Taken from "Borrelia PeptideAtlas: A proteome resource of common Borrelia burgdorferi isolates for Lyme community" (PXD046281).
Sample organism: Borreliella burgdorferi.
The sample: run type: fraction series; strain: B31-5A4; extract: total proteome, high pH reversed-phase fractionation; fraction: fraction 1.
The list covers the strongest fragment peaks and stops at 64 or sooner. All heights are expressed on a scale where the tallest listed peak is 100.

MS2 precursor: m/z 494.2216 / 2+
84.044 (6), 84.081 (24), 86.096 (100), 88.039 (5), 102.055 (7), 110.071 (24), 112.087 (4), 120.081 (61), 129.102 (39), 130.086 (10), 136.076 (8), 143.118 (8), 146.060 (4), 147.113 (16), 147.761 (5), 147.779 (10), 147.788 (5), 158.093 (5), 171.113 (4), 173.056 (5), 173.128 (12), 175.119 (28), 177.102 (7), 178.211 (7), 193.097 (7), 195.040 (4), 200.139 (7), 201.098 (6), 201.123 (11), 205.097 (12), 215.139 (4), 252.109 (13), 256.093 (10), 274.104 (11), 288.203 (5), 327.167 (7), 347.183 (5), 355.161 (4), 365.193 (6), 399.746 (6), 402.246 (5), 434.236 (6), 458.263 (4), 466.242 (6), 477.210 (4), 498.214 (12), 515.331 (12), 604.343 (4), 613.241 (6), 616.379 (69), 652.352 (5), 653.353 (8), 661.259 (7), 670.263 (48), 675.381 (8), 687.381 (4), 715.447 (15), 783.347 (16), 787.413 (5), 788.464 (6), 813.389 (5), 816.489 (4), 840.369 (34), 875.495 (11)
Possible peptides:
1. FGLGDC[+57.0215]YR 99%
Molecular formula: C43H62N12O13S | Calculated mass: 986.4280 Da | Mass error: +0.7 ppm | Explained intensity: 44% | Neutral mass: 986.429 Da | Residues the ladder does not order: C6-Y7
Ion assignments: imm L/I (86.096), imm D (88.039), imm R-NH3 (112.087), imm F (120.081), imm Y (136.076), int. GL-CO (143.118), y1-NH3 (158.093), int. GL (171.113), int. GD (173.056), y1 (175.119), a2 (177.102), b2 (205.097), y3 (498.214), y4 (613.241), y5 (670.263), y6 (783.347), y7 (840.369)